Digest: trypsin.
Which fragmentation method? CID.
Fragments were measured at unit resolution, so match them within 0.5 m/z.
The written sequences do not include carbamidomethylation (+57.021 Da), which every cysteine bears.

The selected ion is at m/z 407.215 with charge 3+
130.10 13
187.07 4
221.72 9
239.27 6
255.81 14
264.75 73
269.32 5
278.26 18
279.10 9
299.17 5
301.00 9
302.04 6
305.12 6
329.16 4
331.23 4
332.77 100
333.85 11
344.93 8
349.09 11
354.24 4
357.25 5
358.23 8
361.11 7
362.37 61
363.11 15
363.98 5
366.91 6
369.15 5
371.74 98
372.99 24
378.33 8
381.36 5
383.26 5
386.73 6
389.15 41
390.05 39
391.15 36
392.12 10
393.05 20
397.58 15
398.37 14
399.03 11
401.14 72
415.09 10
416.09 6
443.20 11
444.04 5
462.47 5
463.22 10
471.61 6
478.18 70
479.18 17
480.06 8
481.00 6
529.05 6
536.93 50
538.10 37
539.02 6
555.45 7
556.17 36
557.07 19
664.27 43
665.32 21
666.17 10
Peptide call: AHFSIWSLMK 99%
Modifications: none
Chemical formula: C58H86N14O13S
Calculated monoisotopic mass: 1218.6219 Da
Explained intensity: 46%
Backbone bonds with an ion: 4 of 9
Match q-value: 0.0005
Identified fragments: y5^2+ (332.77), b6^2+ (371.74), y6^2+ (389.15), y3 (391.15), y3 13C (392.12), prec-H2O^3+ (401.14), b7^2+ or a4 (415.09), b4 (443.20), y4 (478.18), y4 13C (479.18), b5 (556.17), y5 (664.27), y5 13C (665.32)